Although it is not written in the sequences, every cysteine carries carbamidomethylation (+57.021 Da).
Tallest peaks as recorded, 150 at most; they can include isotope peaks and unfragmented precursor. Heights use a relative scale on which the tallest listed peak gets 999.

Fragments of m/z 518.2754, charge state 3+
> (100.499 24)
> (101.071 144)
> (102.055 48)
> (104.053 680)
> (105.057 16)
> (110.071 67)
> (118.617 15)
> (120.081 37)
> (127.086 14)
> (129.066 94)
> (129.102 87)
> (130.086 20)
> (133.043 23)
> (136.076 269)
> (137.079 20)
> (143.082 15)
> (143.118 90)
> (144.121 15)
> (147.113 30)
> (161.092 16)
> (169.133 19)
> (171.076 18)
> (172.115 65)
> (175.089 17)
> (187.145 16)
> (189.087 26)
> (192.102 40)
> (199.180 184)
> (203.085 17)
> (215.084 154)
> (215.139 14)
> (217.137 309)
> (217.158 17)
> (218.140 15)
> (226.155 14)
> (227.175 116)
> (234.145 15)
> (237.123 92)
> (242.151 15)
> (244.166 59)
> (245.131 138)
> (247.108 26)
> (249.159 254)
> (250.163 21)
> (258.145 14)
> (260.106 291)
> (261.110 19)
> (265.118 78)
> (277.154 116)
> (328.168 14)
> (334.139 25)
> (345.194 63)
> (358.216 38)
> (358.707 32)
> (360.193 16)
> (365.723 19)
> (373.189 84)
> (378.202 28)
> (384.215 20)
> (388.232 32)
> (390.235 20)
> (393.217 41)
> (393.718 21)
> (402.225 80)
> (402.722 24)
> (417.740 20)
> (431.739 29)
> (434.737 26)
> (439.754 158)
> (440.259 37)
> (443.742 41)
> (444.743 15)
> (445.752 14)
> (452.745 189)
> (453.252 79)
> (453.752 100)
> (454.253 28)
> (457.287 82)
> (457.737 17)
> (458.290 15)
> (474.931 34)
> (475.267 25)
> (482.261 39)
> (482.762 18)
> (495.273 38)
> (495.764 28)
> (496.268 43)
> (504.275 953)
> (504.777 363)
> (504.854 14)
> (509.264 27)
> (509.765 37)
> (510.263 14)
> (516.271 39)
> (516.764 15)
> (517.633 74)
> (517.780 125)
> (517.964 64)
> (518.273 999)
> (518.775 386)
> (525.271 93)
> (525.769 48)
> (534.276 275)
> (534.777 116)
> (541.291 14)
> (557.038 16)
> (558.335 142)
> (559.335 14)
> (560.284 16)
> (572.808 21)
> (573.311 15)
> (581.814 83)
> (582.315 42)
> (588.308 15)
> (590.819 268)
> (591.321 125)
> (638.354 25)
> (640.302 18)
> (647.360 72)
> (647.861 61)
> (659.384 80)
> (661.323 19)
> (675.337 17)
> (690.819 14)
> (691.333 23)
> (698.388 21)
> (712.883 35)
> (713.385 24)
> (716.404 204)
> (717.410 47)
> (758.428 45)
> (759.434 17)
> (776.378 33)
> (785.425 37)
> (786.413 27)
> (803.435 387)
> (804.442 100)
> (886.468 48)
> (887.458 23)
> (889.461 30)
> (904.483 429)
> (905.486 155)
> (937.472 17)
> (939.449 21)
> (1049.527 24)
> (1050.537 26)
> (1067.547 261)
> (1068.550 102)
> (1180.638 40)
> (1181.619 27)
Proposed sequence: GAMIIYTSGTTGRPK
How sure: very strong
PTMs: none
Mass error: -2.3 ppm
Bonds covered: 12 of 14
Protein's organism: Homo sapiens
Observed mass: 1551.804 Da
Order not fixed by the main ion series: G1-A2, G12-R13
Peak identities:
ion	m/z
y1 +K	147.11
y2 +P	244.17
y4 +GR	457.29
y5 +T	558.34
y6 +T	659.38
y7 +G	716.40
y7(2+)	358.71
y8 +S	803.44
y8(2+)	402.23
y9 +T	904.48
y9(2+)	452.75
y10 +Y	1067.55
y10(2+)	534.28
y11 +I	1180.64
y11(2+)	590.82
y12(2+) +I	647.36
y13(2+) +M	712.88
b2 +GA	129.07
b3 +M	260.11
b4 +I	373.19
y1-H2O	129.10
y1-NH3	130.09
y2-H2O	226.16
y7-H2O	698.39
y8-H2O	785.43
y8-NH3	786.41
y8-H2O(2+)	393.22
y9-H2O	886.47
y9-NH3	887.46
y9-H2O(2+)	443.74
y10-H2O	1049.53
y10-H2O(2+)	525.27
y11-H2O(2+)	581.81
y12-H2O(2+)	638.35
a2	101.07
a4	345.19
p(3+)	518.27
internal-TS-CO	161.09
internal-TS-H2O	171.08
internal-AM-CO	175.09
internal-TS	189.09
internal-II-CO	199.18
internal-AM	203.09
internal-MI-CO	217.14
internal-II	227.18
internal-YT-CO	237.12
internal-MI	245.13
internal-YT-H2O	247.11
internal-IY-CO	249.16
internal-YT	265.12
internal-IY	277.15
internal-MII	358.22
internal-IYT-H2O	360.19
internal-IYT	378.20
imm. M	104.05
imm. Y	136.08
imm. M 13C	105.06
imm. Y 13C	137.08
internal-MI-CO 13C	218.14
internal-IY-CO 13C	250.16
b3 13C	261.11
y8-H2O(2+) 13C	393.72
y4 13C	458.29
y10-H2O(2+) 13C	525.77
y10(2+) 13C	534.78
y5 13C	559.34
y11-H2O(2+) 13C	582.32
y11(2+) 13C	591.32
y12(2+) 13C	647.86
y13(2+) 13C	713.39
y7 13C	717.41
y8 13C	804.44
y9 13C	905.49
y10-H2O 13C	1050.54
y10 13C	1068.55

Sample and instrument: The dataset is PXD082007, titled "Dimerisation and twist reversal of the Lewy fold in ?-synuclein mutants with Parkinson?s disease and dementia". organism=Homo sapiens. Experimental condition: material: brain; extract: sarkosyl-insoluble fraction; method: label-free LC-MS/MS, Q Exactive Plus. Peptides were produced with trypsin as the protease. Frag. method: HCD.